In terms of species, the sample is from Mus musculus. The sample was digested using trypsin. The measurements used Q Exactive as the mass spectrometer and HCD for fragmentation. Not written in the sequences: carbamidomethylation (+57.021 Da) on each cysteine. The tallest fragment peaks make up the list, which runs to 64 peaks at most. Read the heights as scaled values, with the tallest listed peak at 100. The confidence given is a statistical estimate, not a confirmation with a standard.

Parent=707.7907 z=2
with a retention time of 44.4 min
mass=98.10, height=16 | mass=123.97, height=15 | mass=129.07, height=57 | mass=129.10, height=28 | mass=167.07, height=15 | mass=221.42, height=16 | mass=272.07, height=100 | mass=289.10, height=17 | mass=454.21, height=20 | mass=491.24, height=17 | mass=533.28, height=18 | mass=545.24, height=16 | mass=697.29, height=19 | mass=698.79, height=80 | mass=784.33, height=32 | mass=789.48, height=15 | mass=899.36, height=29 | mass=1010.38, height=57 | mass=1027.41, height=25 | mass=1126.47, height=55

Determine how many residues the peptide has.
It contains 11 residues.

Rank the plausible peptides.
1) QCVQDSDQCFK	99%

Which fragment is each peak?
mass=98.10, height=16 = ? | mass=123.97, height=15 = ? | mass=129.07, height=57 = ? | mass=129.10, height=28 = y1-H2O | mass=167.07, height=15 = ? | mass=221.42, height=16 = ? | mass=272.07, height=100 = b2-NH3 | mass=289.10, height=17 = b2 | mass=454.21, height=20 = y3 | mass=491.24, height=17 = ? | mass=533.28, height=18 = ? | mass=545.24, height=16 = ? | mass=697.29, height=19 = y5 | mass=698.79, height=80 = p-H2O++ | mass=784.33, height=32 = y6 | mass=789.48, height=15 = ? | mass=899.36, height=29 = y7 | mass=1010.38, height=57 = y8-NH3 | mass=1027.41, height=25 = y8 | mass=1126.47, height=55 = y9